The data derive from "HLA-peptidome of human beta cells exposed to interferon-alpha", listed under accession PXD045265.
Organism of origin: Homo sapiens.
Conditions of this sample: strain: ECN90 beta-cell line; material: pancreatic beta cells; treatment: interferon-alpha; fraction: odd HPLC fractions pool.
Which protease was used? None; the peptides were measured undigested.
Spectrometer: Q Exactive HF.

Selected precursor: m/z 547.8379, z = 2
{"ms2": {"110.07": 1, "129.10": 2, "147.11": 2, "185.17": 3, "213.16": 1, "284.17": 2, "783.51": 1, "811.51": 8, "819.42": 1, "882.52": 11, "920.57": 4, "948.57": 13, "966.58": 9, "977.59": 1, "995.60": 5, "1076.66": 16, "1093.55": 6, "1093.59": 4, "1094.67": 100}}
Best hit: VLSERLLHK [very high]
Calculated mass: 1093.6608 Da | Mass error: +0.4 ppm | Explained intensity: 81% | Bond coverage: 4 of 8 | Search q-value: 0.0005 | Organism: Homo sapiens | Observed mass: 1093.661 Da
Assigned peaks: y1 (147.11), y2 (284.17), y7 (882.52), y8 (995.60), b2 (213.16), b7 (811.51), b8 (948.57), y1-H2O (129.10), y8-H2O (977.59), a2 (185.17), a7 (783.51), a8 (920.57), prec (1094.67), Imm-H (110.07)